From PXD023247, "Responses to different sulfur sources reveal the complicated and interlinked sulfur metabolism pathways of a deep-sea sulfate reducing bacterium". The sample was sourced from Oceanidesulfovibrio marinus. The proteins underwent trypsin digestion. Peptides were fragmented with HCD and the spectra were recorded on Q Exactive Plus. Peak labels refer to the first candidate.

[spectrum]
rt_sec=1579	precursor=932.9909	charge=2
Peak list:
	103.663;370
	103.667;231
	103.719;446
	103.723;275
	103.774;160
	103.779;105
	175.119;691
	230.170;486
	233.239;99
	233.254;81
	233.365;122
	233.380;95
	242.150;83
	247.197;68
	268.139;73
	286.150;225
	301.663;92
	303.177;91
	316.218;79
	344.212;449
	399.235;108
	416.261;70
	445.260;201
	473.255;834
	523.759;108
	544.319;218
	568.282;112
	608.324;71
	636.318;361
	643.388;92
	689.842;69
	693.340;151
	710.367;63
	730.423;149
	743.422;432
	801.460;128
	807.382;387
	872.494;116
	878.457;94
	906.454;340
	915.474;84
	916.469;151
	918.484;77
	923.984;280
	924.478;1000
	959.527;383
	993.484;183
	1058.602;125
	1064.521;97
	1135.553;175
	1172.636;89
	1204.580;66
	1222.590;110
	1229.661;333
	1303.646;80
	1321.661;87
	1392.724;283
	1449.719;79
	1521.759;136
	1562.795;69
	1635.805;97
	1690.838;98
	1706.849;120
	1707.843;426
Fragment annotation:
y1 +R	175.119
y2 +Q	303.177
y3 +I	416.261
y5 +GA	544.319
y6 +V	643.388
y7 +S	730.423
y8 +A	801.460
y9 +A	872.494
y10 +S	959.527
y11 +V	1058.602
y12 +N	1172.636
y13 +G	1229.661
y14 +Y	1392.724
y15 +E	1521.759
b1 +[TMT6plex]-N	344.212
b2 +E	473.255
b3 +Y	636.318
b4 +G	693.340
b5 +N	807.382
b6 +V	906.454
b7 +S	993.484
b8 +A	1064.521
b9 +A	1135.553
b10 +S	1222.590
b11 +V	1321.661
b13 +GA	1449.719
b14 +I	1562.795
y2-NH3	286.150
y3-NH3	399.235
b10-H2O	1204.580
b11-H2O	1303.646
a1	316.218
a2	445.260
a3	608.324
a6	878.457
parent-H2O^2	923.984
parent-NH3^2	924.478
int IQ	242.150
tag ion	230.170
First choice: [TMT6plex]-NEYGNVSAASVGAIQR (prob. 0.99)
Modified residues: a TMT 6/10/11-plex tag on the N-terminus
Formula: C76[13C]4H130N23[15N]O27
Calculated mass: 1863.9642 Da
Share of listed intensity explained: 69%
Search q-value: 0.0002
Order not shown by the fragments: G12-A13